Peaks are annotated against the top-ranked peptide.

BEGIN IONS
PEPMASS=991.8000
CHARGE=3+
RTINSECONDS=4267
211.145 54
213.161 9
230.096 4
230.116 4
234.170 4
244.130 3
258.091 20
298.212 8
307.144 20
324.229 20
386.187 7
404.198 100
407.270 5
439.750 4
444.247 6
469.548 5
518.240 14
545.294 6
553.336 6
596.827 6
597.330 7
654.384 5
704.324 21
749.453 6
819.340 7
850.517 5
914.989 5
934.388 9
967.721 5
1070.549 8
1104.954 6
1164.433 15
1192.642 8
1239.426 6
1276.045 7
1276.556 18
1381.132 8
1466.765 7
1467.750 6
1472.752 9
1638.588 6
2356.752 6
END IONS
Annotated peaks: 307.144 (y2 +C(cam)K) | 404.198 (y3 +P) | 518.240 (y4 +N) | 704.324 (y5 +W) | 819.340 (y6 +D) | 934.388 (y7 +D) | 1164.433 (y9 +DD) | 1104.954 (y18²⁺) | 1276.045 (y21²⁺ +LTQ) | 1381.132 (y23²⁺ +PI) | 213.161 (b2 +LV) | 386.187 (y3-H2O) | 211.145 (internal PI) | 230.096 (internal PC(cam)-CO) | 230.116 (internal TQ) | 258.091 (internal PC(cam)) | 324.229 (internal PIL) | 444.247 (internal LTQT) | 553.336 (internal PILTQ) | 654.384 (internal PILTQT) | 1276.556 (y21²⁺ isotope)
Best hit: LVPILTQTLTKQDENDDDDDWNPC(cam)K, very likely, 90%
Modified residues: carbamidomethylation on C24
Molecular formula: C126H197N33O48S
Calculated mass: 2972.3709 Da
Bonds covered: 10 of 24
Protein: Importin subunit beta-1 (KPNB1, Q14974)
Species: Homo sapiens
Neutral mass: 2972.378 Da
Order taken from the database: L1-V2, P3-I4, L5-Q7, T8-D16, C24-K25

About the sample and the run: Sample organism: Homo sapiens. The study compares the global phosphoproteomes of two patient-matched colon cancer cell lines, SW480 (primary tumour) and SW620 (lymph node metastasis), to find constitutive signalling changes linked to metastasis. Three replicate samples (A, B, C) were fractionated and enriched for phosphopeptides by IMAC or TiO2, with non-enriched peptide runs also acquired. Conditions of this sample: material: cultured colon cancer cells; method: Q Exactive LC-MS/MS. How were the ions fragmented? By HCD.